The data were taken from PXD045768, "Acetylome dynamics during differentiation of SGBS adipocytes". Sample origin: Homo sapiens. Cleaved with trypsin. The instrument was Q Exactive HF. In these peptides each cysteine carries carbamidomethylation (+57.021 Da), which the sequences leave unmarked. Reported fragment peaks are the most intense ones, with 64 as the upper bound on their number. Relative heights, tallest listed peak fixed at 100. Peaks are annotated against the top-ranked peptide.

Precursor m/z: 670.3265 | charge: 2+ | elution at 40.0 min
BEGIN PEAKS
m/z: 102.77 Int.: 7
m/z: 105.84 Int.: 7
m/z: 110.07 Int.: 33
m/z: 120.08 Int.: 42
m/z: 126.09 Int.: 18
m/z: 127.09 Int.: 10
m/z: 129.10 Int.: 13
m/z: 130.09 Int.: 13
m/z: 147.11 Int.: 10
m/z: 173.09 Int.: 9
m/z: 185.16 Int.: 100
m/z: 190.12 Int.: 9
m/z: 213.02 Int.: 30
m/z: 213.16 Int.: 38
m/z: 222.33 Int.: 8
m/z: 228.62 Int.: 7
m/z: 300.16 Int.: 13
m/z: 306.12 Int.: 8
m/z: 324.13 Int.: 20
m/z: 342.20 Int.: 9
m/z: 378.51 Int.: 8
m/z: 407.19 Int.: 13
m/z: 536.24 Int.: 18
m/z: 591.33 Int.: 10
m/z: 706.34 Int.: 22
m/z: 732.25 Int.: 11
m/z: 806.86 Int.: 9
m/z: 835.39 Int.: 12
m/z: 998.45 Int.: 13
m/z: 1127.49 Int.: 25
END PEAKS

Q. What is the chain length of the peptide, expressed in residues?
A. 10 amino acid residues.

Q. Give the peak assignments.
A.
147.11,y1 +K
407.19,y3 +ME
536.24,y4 +E
706.34,y5 +K[Acetyl]
835.39,y6 +E
998.45,y7 +Y
1127.49,y8 +E
213.16,b2 +IV
342.20,b3 +E
129.10,y1-H2O
130.09,y1-NH3
185.16,a2
300.16,internal EK[Acetyl]
126.09,imm. K(ac)-NH3

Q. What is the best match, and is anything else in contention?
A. IVEYEK[Acetyl]EMEK [confident]

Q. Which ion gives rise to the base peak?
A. At m/z 185.16: a2, corresponding to the first 2 residues (IV), charge 1+, minus CO.

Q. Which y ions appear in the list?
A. y1, y3, y4, y5, y6, y7 and y8.

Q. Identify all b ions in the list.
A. b2 and b3.